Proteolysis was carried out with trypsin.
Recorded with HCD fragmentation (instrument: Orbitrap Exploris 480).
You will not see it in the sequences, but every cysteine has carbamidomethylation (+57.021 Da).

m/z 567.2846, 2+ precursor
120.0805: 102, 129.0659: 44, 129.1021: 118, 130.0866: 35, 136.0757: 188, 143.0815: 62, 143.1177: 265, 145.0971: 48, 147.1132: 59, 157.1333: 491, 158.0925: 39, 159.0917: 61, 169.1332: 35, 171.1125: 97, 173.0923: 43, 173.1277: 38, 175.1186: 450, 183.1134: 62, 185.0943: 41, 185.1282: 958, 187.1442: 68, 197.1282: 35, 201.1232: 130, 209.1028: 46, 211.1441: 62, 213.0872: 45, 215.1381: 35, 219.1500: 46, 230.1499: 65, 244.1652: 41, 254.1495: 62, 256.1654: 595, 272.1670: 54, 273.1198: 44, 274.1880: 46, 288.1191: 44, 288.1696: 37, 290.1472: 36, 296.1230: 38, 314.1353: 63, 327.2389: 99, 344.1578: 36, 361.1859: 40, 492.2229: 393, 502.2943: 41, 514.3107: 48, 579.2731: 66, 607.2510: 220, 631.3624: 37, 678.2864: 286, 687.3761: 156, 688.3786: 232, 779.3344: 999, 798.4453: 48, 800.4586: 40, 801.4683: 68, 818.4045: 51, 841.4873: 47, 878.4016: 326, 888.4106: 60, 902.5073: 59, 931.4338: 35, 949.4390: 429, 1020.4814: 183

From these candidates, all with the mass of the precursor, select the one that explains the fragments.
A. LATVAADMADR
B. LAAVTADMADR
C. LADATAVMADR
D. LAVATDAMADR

B
Per candidate, the matched b and y ions number 9 for A, 12 for B, 7 for C and 9 for D.

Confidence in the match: 99%
Assigned peaks:
175.1186 y1
290.1472 y2
361.1859 y3
492.2229 y4
607.2510 y5
678.2864 y6
779.3344 y7
878.4016 y8
949.4390 y9
1020.4814 y10
185.1282 b2
256.1654 b3
158.0925 y1-NH3
273.1198 y2-NH3
344.1578 y3-NH3
931.4338 y9-H2O
157.1333 a2
143.0815 int AA
143.1177 int AV-CO
145.0971 int TA-CO
171.1125 int AV
173.0923 int TA
173.1277 int VT-CO
183.1134 int VT-H2O
201.1232 int VT
288.1191 int TAD